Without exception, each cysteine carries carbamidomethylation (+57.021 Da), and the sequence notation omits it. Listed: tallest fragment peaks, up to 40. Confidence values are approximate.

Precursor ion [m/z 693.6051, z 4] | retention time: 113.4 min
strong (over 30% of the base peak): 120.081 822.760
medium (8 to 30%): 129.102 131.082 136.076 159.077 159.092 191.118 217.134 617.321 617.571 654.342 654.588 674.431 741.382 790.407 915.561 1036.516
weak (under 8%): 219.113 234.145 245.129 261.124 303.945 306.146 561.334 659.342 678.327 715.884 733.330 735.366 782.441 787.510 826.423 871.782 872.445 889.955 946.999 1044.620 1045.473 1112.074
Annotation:
234.145 y2 +SK
678.327 y6
1036.516 y10
889.955 y17++
741.382 y21+++
790.407 y22+++ +F
822.760 y23+++ +P
617.321 y23++++
871.782 y24+++ +F
159.077 b2 +SA
306.146 b3 +F
129.102 y1-H2O
131.082 a2
191.118 AF-CO internal
217.134 FP-CO internal
219.113 AF internal
245.129 FP internal
120.081 immonium F
617.571 y23++++ iso1
Peptide: SAFPFSDKLGELSDKIGSTIDDTISK
Match confidence: 90%
Mods: none
Chemical formula: C122H195N29O44
Calculated mass: 2770.3913 Da
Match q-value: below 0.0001
From protein: Clathrin interactor 1 (Clint1, Q99KN9)
Location: 201-226
Taxon: Mus musculus
Observed mass: 2770.391 Da

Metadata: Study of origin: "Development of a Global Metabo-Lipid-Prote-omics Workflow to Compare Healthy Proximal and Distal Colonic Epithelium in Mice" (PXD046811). The sample analysed here came from Mus musculus. Experimental condition: genotype: wild type; health: healthy. The digestion used trypsin. Instrument: Q Exactive HF-X; fragmentation: HCD.